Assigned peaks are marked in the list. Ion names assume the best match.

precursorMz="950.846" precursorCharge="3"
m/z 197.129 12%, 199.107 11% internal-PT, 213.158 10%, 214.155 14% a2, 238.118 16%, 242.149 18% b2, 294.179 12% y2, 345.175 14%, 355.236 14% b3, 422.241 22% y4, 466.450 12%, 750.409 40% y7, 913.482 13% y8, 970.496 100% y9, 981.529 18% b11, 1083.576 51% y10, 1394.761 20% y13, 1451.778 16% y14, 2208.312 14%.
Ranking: {"QIIAGEGAGALLTGFGPTLLGYSIQGAFK": "fairly confident, 90%"}
Mods: none; Formula: C132H208N32O38; Theoretical neutral mass: 2849.5327 Da; Cleavages seen: 11 of 28; Protein: Mitochondrial phosphate carrier protein (MIR1, P23641); Measured neutral mass: 2849.516 Da; Residues the ladder does not order: Q1-I2, A4-L11, L12-F15, P17-L19, S23-Q25, G26-A27, F28-K29

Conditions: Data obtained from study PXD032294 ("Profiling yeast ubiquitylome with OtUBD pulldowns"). Sample: Saccharomyces cerevisiae. Sample conditions: material: whole cell lysate, affinity pulldown eluate; medium: YPD; time: mid-exponential phase. Digestion protease: trypsin. Which instrument? Q Exactive.